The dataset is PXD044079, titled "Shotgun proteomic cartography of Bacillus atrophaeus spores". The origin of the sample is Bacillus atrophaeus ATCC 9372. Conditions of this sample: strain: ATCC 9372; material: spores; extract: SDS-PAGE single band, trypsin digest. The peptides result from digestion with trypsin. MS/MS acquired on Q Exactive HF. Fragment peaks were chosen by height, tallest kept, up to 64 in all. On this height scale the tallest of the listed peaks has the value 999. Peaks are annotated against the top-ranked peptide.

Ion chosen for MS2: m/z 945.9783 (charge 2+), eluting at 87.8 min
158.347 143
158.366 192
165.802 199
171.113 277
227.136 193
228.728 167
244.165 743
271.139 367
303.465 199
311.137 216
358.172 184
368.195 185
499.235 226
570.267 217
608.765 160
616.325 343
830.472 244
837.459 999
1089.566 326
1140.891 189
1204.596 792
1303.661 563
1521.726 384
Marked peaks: 171.11 is b(2) | 227.14 is y(2)-NH3 | 244.17 is y(2) | 271.14 is internal-AAGA | 570.27 is b(7)-H2O | 616.33 is y(6) | 830.47 is y(8) | 1089.57 is y(11) | 1204.60 is y(12) | 1303.66 is y(13) | 1521.73 is y(15)
Likeliest peptide: VAAGASMVDTSALTGESVPK
Match confidence: 90%
Calculated monoisotopic mass: 1889.9404 Da
Share of listed intensity explained: 59%
Bond coverage: 8 of 19
Protein: Cd(2+)-exporting ATPase (BATR1942_14705, A0ABM5M105)
Precursor neutral mass: 1889.942 Da
Residues the ladder does not order: V1-A2, A3-A5, S6-M7, T10-A12, L13-T14, G15-V18, P19-K20